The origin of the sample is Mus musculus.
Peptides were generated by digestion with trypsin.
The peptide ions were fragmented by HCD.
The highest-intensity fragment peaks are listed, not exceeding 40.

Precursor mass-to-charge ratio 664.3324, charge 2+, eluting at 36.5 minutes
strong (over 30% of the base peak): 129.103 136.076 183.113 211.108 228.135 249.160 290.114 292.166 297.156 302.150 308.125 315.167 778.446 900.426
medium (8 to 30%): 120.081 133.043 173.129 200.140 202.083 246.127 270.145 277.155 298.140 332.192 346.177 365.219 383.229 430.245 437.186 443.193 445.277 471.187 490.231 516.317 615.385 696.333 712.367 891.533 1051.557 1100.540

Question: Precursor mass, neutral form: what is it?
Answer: 1326.650 Da [(m/z − 1.00728) × 2].

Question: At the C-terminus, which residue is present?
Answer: W (tryptophan).

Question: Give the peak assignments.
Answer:
302.150	y2
430.245	y3
900.426	y7
1100.540	y9
228.135	b2
315.167	b3
211.108	b2-NH3
297.156	b3-H2O
298.140	b3-NH3
200.140	a2
202.083	internal NS
290.114	internal GSY-H2O
292.166	internal YK
308.125	internal GSY
471.187	internal GSYY
136.076	imm(Y)

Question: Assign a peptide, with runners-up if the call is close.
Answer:
* LNSIGSYYKPW	90%

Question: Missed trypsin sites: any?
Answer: The peptide contains none.

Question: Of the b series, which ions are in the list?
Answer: b2 and b3.

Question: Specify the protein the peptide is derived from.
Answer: Delta(24)-sterol reductase (Dhcr24, Q8VCH6), residues 293 to 303.

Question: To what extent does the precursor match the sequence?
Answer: The m/z should be 664.3377 in theory, so the error is -8.0 ppm.